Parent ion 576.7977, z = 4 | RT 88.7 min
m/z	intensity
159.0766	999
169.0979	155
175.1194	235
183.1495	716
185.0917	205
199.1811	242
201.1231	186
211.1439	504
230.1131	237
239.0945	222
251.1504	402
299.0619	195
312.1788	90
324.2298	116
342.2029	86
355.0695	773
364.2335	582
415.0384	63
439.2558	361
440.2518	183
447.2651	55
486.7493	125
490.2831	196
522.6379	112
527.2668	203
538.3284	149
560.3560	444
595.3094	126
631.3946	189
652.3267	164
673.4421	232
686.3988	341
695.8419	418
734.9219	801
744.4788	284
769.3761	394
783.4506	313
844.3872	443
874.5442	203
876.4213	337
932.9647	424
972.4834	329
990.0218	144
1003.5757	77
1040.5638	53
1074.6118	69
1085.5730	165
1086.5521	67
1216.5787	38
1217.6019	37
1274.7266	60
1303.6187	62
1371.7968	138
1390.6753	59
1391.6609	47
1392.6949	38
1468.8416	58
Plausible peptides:
- SAAPLLDVFSSMLKDTTSQHR - very high, 99%
Mods: none | Precursor error: +1.6 ppm | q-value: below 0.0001
Fragment annotation: 159.0766 -> b2, 844.3872 -> y7, 932.9647 -> b18++, 695.8419 -> y12++, 769.3761 -> y13++, 439.2558 -> internal-PLLD, 876.4213 -> y15++, 972.4834 -> y8, 230.1131 -> b3, 175.1194 -> y1, 527.2668 -> y4, 440.2518 -> b5, 1085.5730 -> y9, 652.3267 -> y11++, 538.3284 -> internal-PLLDV, 486.7493 -> y8++, 324.2298 -> internal-PLL, 312.1788 -> y2, 342.2029 -> internal-LLD, 1390.6753 -> y12

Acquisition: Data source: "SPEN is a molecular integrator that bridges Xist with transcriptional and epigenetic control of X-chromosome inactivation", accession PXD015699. This one is from Mus musculus. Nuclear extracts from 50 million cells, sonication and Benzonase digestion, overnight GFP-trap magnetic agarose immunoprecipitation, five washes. Experimental condition: material: nuclear extract; extract: GFP-trap immunoprecipitate. Enzyme used for proteolysis: trypsin. Run on Q Exactive HF-X, fragmented with HCD.